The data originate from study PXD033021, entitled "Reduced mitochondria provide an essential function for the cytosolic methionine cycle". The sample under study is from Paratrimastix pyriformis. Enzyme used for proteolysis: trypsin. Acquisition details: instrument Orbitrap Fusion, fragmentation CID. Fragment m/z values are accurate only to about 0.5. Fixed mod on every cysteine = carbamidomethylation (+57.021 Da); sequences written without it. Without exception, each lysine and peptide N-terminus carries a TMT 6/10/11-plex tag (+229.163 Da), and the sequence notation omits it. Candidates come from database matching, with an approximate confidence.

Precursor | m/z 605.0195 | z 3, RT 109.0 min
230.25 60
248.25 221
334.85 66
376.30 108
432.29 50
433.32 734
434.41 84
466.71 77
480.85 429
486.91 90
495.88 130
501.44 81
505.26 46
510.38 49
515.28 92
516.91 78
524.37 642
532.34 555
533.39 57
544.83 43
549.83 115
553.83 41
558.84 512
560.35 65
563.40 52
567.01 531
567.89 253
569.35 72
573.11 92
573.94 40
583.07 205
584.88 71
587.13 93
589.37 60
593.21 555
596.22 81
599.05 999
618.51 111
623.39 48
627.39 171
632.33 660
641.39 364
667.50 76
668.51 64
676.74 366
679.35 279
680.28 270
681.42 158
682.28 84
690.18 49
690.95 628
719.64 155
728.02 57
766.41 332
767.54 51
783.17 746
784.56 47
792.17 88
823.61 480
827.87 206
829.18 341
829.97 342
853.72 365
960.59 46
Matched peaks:
mz,ion
376.30,y1 +K
433.32,y2 +G
532.34,y3 +V
679.35,y4 +F
766.41,y5 +S
853.72,y6 +S
495.88,y7++ +H
569.35,y8++ +F
563.40,b3 +YGL
823.61,b5 +IF
960.59,b6 +H
480.85,b6++
524.37,b7++ +S
641.39,b9++ +SF
690.95,b10++ +V
719.64,b11++ +G
486.91,y7-H2O++
560.35,y8-H2O++
432.29,b2-H2O
515.28,y3-NH3 or b7-H2O++
599.05,prec-H2O+++
434.41,y2 13C
533.39,y3 13C
767.54,y5 13C
Suggested sequence: YGLIFHSSFVGK, almost certain, 99%
Modified residues: only the fixed ones
Calculated mass: 1812.0340 Da
Precursor mass error: +1.5 ppm
Intensity explained: 49%
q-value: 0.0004
Protein match: Nucleolar protein 56 (PAPYR_10545, A0ABQ8UBD6)
Observed mass: 1812.037 Da
Residues whose order the peaks leave open: Y1-L3